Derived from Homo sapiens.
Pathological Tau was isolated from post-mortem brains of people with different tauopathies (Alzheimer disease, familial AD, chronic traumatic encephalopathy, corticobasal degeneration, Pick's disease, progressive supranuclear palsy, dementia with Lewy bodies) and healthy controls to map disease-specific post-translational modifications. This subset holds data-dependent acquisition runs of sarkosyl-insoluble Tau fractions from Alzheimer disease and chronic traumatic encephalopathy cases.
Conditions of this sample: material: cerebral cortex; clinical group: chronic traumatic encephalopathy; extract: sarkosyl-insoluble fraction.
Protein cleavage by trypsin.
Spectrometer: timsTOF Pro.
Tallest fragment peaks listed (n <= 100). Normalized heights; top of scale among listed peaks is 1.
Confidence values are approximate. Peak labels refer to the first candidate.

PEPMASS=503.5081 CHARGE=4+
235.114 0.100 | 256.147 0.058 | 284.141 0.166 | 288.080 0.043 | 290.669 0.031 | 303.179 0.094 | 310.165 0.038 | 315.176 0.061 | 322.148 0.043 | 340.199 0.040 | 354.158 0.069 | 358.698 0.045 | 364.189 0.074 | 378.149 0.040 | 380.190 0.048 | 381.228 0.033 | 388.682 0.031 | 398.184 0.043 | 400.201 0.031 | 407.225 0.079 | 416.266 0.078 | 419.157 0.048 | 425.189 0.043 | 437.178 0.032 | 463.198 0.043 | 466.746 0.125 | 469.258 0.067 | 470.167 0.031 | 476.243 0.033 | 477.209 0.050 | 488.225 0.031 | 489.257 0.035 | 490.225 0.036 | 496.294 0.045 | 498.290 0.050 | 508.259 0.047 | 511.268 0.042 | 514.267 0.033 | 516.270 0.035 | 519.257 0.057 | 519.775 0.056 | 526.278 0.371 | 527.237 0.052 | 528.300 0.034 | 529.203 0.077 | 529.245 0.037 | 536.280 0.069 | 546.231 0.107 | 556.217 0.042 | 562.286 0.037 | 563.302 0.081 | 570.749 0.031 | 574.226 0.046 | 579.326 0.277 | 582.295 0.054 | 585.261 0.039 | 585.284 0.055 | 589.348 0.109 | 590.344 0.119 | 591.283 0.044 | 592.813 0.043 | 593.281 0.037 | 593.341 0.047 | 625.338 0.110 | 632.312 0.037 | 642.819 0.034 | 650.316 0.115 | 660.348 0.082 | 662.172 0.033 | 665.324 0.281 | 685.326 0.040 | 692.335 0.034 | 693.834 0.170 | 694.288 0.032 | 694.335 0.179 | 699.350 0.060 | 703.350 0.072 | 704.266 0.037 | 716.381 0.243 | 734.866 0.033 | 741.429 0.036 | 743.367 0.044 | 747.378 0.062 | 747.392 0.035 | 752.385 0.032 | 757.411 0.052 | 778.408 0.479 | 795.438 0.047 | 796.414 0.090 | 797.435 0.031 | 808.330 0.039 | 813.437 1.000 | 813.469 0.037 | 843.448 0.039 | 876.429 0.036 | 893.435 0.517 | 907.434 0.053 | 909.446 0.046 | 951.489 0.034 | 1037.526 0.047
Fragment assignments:
y3 +AGR 303.179
y4 +L 416.266
y5 +Y 579.326
y6 +H 716.381
y6(2+) 358.698
y7 +P 813.437
y7(2+) 407.225
y9 +SH 1037.526
y10(2+) +F 592.813
y11(2+) +D 650.316
y12(2+) +S 693.834
y13(2+) +V 743.367
b4 340.199
b5 +W 526.278
b6 +V 625.338
y6-NH3 699.350
y7-NH3 796.414
y12-NH3(2+) 685.326
y13-NH3(2+) 734.866
y15-NH3(2+) 876.429
b5-H2O 508.259
b11-NH3(2+) 591.283
PHY internal 398.184
GKPW internal 469.258
PHYL internal 511.268
y12(2+) M+1 694.335
Ranked matches:
  GGKPWVSDFSHPHYLAGR (0.99)
PTMs: none | Molecular formula: C93H131N27O24 | Calculated monoisotopic mass: 2009.9860 Da | Precursor error: +8.6 ppm | Bond coverage: 11 of 17 | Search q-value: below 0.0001 | From protein: Cytosolic non-specific dipeptidase (CNDP2, Q96KP4) | Location: 381-398 | Organism: Homo sapiens